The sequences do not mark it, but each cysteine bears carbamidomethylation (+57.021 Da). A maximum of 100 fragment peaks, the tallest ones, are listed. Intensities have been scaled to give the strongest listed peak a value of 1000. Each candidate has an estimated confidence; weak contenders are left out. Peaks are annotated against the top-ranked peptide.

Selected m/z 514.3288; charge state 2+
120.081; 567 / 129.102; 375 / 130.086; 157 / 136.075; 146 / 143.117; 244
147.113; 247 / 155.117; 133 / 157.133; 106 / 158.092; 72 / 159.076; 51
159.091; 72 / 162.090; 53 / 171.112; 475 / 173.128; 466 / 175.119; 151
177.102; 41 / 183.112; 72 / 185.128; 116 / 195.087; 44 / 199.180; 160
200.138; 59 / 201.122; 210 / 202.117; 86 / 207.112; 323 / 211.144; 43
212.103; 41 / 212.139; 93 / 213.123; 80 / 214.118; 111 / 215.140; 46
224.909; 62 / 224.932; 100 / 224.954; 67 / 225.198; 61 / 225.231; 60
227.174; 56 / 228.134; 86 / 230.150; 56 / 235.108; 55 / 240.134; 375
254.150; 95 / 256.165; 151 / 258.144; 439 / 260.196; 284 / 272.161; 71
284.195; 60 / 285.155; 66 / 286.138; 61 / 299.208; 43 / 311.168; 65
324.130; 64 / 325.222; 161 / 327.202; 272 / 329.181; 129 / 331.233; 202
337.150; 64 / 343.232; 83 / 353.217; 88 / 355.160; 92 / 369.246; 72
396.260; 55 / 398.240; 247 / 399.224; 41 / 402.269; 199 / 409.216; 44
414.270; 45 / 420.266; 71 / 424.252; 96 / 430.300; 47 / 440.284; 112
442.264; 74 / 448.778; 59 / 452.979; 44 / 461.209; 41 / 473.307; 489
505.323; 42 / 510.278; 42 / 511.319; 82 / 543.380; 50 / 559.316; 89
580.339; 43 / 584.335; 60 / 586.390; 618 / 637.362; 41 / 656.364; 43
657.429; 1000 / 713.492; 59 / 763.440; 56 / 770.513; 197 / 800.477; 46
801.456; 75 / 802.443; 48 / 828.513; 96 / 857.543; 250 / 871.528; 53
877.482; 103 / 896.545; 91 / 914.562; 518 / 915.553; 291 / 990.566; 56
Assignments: y1 +K at 147.11, y2 +L at 260.20, y3 +A at 331.23, y4 +A at 402.27, y5 +A at 473.31, y6 +I at 586.39, y7 +A at 657.43, y8 +L at 770.51, y9 +S at 857.54, y10 +G at 914.56, b2 +LG at 171.11, b3 +S at 258.14, b5 +LA at 442.26, y1-H2O at 129.10, y1-NH3 at 130.09, y9-H2O 2+ at 420.27, y10-H2O at 896.55, y10-H2O 2+ at 448.78, b3-H2O at 240.13, b4-H2O at 353.22, b5-H2O at 424.25, a2 at 143.12, a3 at 230.15, a5 at 414.27, parent-H2O 2+ at 505.32, internal LA-CO at 157.13, internal SL-CO at 173.13, internal SL-H2O at 183.11, internal LA at 185.13, internal SL at 201.12, internal AAA at 214.12, internal SLA-H2O at 254.15, internal AIA at 256.17, internal SLA at 272.16, internal AIAA at 327.20, internal GSLA at 329.18, internal LAIA at 369.25
Proposed sequence: LGSLAIAAALK
Confidence in the match: secure, 99%
Modified residues: none | Molecular formula: C47H86N12O13 | Cleavages seen: 10 of 10 | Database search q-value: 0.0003 | Stretches of unproven order: none

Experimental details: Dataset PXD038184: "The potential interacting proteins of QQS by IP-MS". Sample: Arabidopsis thaliana. The digest was prepared with trypsin. Setup: LTQ, HCD.